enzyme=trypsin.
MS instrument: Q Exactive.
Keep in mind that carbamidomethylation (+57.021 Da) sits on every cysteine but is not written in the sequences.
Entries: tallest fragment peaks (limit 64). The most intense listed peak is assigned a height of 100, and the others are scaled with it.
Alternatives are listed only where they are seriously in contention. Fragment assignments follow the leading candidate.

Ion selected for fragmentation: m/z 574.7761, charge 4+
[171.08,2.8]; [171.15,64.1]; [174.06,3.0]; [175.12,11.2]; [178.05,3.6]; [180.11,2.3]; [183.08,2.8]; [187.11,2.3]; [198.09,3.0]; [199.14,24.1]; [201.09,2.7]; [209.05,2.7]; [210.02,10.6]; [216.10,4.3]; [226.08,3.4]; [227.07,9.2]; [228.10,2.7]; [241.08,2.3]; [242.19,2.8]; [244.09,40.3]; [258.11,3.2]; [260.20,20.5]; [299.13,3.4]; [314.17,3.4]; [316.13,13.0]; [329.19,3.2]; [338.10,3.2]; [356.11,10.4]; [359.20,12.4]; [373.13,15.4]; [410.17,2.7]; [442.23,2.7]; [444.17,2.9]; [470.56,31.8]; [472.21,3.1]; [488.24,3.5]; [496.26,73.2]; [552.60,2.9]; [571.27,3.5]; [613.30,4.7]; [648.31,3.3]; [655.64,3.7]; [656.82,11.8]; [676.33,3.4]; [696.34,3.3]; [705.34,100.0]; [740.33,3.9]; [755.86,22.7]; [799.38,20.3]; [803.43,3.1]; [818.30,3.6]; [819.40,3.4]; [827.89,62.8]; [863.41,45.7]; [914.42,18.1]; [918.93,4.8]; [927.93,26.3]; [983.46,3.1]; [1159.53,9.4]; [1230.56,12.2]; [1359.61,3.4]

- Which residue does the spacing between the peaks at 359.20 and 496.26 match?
  The match is histidine (H): gap 137.06, residue mass 137.06.

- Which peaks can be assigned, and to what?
  y1 (175.12), y3 (359.20), y3(2+) (180.11), y4 (496.26), y6 (740.33), y10(2+) (613.30), y11(2+) (656.82), y12(2+) (705.34), y12(3+) (470.56), y13(2+) (755.86), y14(2+) (799.38), y15(2+) (827.89), y16(2+) (863.41), y17(2+) (927.93), b2 (199.14), b3 (314.17), b4 (442.23), b5 (571.27), y12-18(2+) (696.34), y17-18(2+) (918.93), y18-17(2+) (983.46), a2 (171.15), int(EA-18) (183.08), int(AGS-18) (198.09), int(EA) (201.09), int(AGS) (216.10), int(DQ) (244.09), int(QE) (258.11), int(DQE) (373.13), int(DQEA) (444.17), int(VDQE) (472.21)

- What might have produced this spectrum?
  VVDQEAGSTPSTLRDEDHPSR (0.99)

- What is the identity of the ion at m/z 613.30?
  The ion at m/z 613.30 is y10(2+), corresponding to the last 10 residues (TLRDEDHPSR), charge 2+.

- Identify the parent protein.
  Probable aquaporin NIP7-1 (NIP7-1, Q8LAI1), residues 9 to 29.